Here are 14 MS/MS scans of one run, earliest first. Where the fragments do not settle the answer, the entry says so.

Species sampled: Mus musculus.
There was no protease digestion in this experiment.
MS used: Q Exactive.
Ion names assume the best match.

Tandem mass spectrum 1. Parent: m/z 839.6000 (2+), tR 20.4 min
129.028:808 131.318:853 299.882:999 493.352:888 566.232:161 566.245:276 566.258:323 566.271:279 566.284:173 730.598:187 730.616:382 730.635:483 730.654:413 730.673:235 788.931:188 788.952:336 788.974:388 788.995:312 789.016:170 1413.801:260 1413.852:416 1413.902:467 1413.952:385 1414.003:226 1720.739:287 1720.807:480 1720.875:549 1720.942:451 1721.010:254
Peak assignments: -
Peptide call: unknown
Precursor neutral mass: 1677.185 Da

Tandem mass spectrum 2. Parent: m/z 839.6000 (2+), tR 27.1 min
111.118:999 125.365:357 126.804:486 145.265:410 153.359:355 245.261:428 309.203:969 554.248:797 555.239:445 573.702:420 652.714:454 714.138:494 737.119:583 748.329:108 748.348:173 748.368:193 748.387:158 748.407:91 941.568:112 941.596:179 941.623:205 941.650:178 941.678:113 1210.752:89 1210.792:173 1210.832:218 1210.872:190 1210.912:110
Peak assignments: -
Peptide call: none found
Precursor neutral mass: 1677.185 Da

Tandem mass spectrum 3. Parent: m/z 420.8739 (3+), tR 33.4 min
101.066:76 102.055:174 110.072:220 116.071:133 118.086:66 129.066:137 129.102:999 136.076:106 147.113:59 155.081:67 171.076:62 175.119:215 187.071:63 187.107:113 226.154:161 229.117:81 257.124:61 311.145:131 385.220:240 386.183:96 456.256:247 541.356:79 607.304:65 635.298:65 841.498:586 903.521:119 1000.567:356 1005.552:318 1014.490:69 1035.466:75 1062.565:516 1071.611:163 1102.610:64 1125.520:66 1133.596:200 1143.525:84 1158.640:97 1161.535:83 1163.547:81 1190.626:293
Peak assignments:
102.06,E immonium
118.09,y1
226.15,b2
229.12,y2-H2O
386.18,b3
1014.49,b8
1035.47,y8
1125.52,b9-H2O
1143.53,b9
1163.55,y9
Peptide call: PKC(cam)PKC(cam)DKEV (90%)
Cleavages seen: 5 of 9
From protein: Cysteine-rich protein 1 (Crip1, P63254)
Position in protein: 2-11
Precursor neutral mass: 1259.600 Da
Looks chimeric with: AGAGGSGSRISVSR (3+, m/z 421.22): b2 129.07, y1 175.12, b4 257.12, y11 1062.57, y12 1133.60, y13 1190.63

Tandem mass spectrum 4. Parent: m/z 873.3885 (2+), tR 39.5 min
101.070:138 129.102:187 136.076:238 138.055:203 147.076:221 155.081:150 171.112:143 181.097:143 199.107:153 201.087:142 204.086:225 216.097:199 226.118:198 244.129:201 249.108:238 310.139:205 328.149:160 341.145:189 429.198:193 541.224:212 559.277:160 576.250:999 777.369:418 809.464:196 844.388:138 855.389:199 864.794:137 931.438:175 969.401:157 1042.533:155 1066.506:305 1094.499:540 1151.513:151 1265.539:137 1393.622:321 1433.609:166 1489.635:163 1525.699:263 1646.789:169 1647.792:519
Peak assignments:
101.07,Q immonium
201.09,b2
244.13,a3
249.11,y2
576.25,y5
855.39,b9
Peptide call: AEAATPQDAESVPTETE (75%)
Precursor neutral mass: 1744.762 Da

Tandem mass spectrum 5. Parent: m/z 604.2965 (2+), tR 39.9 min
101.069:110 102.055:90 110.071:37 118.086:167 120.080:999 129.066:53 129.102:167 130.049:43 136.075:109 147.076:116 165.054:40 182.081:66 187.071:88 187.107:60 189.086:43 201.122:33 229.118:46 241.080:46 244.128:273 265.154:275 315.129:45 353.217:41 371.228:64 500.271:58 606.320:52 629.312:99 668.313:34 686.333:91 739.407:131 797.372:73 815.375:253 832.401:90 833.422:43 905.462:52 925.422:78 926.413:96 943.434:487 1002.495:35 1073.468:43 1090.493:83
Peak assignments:
102.06,E immonium
118.09,y1
120.08,F immonium
187.07,internal EG
265.15,y2
315.13,internal GEQ
353.22,b3-H2O
371.23,b3
500.27,b4
629.31,b5
686.33,b6
797.37,b7-H2O
815.38,b7
925.42,b8-H2O
926.41,b8-NH3
943.43,b8
1073.47,b9-NH3
1090.49,b9
Peptide call: KLEEEGEQFV (99%)
Cleavages seen: 7 of 9
From protein: Sterol carrier protein 2 (Scp2, P32020)
Position in protein: 443-452
Precursor neutral mass: 1206.578 Da

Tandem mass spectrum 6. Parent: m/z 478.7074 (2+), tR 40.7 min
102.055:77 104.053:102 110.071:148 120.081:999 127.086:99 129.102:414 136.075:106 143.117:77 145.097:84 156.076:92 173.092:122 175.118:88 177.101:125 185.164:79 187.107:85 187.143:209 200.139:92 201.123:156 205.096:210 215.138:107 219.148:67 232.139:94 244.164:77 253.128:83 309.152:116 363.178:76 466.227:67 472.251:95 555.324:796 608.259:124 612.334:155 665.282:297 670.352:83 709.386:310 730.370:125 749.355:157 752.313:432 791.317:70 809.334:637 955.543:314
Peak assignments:
104.05,M immonium
120.08,F immonium
175.12,y1
177.10,a2
205.10,b2
232.14,y2
363.18,y3
608.26,y5
665.28,y6
752.31,y7
791.32,y8-H2O
809.33,y8
Peptide call: FGSGMNMGR (99%)
Cleavages seen: 7 of 8
From protein: Heterogeneous nuclear ribonucleoprotein M (Hnrnpm, Q9D0E1)
Position in protein: 362-370
Precursor neutral mass: 955.400 Da

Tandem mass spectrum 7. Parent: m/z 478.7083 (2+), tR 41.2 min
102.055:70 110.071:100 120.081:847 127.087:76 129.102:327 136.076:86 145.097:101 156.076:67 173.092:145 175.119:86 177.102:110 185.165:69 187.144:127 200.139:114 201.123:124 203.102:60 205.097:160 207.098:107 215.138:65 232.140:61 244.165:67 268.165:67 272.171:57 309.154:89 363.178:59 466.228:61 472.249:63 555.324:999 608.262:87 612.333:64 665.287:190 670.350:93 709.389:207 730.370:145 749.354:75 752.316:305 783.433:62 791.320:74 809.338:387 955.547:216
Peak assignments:
120.08,F immonium
175.12,y1
177.10,a2
205.10,b2
232.14,y2
363.18,y3
608.26,y5
665.29,y6
752.32,y7
791.32,y8-H2O
809.34,y8
Peptide call: FGSGMNMGR (99%)
Cleavages seen: 7 of 8
From protein: Heterogeneous nuclear ribonucleoprotein M (Hnrnpm, Q9D0E1)
Position in protein: 362-370
Precursor neutral mass: 955.402 Da

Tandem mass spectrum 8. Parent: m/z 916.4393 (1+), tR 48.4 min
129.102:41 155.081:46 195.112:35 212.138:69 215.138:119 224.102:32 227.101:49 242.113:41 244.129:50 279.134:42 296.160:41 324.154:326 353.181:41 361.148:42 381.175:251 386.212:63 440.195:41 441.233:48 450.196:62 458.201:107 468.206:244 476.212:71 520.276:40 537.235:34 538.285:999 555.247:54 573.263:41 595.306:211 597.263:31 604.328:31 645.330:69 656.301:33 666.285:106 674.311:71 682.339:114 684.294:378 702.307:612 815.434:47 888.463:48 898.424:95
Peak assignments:
155.08,internal GP
195.11,internal PP
215.14,y2
224.10,internal SGP-H2O
227.10,internal PE
242.11,internal SGP
324.15,internal PPE
361.15,b4-H2O
381.18,internal GPPE
441.23,y4
458.20,b5-H2O
476.21,b5
520.28,y5-H2O
538.29,y5
573.26,b6
595.31,y6
674.31,a7
682.34,y7
684.29,b7-H2O
702.31,b7
898.42,p-H2O
Peptide call: SFSGPPEPV (98%)
Cleavages seen: 6 of 8
From protein: Protein transport protein Sec23A (Sec23a, Q01405)
Position in protein: 627-635
Precursor neutral mass: 915.432 Da

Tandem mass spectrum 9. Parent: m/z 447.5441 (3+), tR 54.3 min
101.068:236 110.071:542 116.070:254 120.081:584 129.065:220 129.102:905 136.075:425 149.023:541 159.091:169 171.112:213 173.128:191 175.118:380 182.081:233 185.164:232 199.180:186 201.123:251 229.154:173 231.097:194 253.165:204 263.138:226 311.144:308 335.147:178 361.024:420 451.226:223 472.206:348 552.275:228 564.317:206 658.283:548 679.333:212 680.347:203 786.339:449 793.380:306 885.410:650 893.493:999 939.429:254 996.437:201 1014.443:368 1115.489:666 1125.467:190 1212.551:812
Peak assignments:
110.07,H immonium
129.07,b2
159.09,W immonium
175.12,y1
335.15,y2
472.21,y3
658.28,y4
786.34,y5
885.41,y6
996.44,y7-H2O
1014.44,y7
1115.49,y8
1212.55,y9
Peptide call: AGPTEVQWHC(cam)R (99%)
Cleavages seen: 9 of 10
Precursor neutral mass: 1339.610 Da

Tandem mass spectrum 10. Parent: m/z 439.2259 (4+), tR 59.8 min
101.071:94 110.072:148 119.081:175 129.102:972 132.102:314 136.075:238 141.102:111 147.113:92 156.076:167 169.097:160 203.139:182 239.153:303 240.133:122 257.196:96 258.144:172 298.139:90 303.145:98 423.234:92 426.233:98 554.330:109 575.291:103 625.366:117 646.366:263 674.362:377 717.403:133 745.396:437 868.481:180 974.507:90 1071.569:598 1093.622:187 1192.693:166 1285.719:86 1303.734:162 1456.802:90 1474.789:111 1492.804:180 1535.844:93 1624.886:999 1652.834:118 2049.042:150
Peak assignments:
101.07,Q immonium
129.10,y1-H2O
147.11,y1
257.20,y2-H2O
1093.62,y8
1192.69,y9
1303.73,y10-NH3
1474.79,y12-H2O
1492.80,y12
1652.83,y13
Peptide call: TC(cam)GDQVC(cam)RQVFKKK (90%)
Cleavages seen: 5 of 13
From protein: Retinol-binding protein 2 (Rbp2, Q08652)
Position in protein: 121-134
Precursor neutral mass: 1752.874 Da
Looks chimeric with: KPAEKKPTTEEKKPAA (4+, m/z 439.00): y3 258.14, b4 426.23, b5 554.33, y10 1071.57, y13 1456.80, y15 1624.89

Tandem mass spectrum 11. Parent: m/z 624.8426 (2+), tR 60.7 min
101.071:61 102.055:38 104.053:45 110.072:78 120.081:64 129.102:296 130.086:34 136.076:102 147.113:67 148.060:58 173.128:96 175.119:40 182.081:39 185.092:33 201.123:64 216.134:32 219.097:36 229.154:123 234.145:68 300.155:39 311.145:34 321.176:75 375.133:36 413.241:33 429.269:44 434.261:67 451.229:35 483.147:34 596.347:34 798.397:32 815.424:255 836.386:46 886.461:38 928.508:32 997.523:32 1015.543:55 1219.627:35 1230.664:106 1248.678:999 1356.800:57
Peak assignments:
102.06,E immonium
129.10,y1-H2O
130.09,y1-NH3
147.11,y1
216.13,y2-H2O
234.15,y2
321.18,y3
434.26,y4
798.40,b7-NH3
815.42,b7
928.51,b8
997.52,b9-H2O
1015.54,b9
1248.68,p
Peptide call: RTEISIDISSK (90%)
Cleavages seen: 4 of 10
From protein: Septin-9 (Septin9, Q80UG5)
Position in protein: 107-117
Precursor neutral mass: 1247.671 Da

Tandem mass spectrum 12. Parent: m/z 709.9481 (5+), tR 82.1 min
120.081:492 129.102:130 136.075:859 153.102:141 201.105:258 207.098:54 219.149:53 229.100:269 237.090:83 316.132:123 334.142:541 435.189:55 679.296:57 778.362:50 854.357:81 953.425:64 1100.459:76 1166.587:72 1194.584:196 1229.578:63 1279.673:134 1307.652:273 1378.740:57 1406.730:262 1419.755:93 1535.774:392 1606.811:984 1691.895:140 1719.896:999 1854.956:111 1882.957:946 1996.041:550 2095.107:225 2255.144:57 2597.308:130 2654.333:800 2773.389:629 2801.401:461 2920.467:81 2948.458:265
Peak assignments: -
Peptide call: not identified
Precursor neutral mass: 3544.704 Da

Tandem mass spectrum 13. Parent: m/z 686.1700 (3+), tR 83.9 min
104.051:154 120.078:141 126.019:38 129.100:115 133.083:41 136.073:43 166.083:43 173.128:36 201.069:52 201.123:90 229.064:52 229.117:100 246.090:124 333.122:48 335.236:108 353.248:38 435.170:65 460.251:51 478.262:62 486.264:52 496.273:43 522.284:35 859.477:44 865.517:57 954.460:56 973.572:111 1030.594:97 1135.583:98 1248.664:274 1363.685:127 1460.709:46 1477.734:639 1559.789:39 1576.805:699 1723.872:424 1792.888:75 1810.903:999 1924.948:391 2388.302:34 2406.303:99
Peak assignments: -
Peptide call: unknown
Precursor neutral mass: 2055.488 Da

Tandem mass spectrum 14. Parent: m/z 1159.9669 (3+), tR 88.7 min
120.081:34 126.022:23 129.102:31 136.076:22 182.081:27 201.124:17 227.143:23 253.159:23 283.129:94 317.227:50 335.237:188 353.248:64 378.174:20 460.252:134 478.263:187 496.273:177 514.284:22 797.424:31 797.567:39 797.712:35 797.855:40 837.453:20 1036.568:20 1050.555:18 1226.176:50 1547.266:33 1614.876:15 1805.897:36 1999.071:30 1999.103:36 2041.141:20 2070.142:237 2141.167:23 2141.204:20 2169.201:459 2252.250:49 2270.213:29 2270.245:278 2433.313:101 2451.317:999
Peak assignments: -
Peptide call: none found
Precursor neutral mass: 3476.879 Da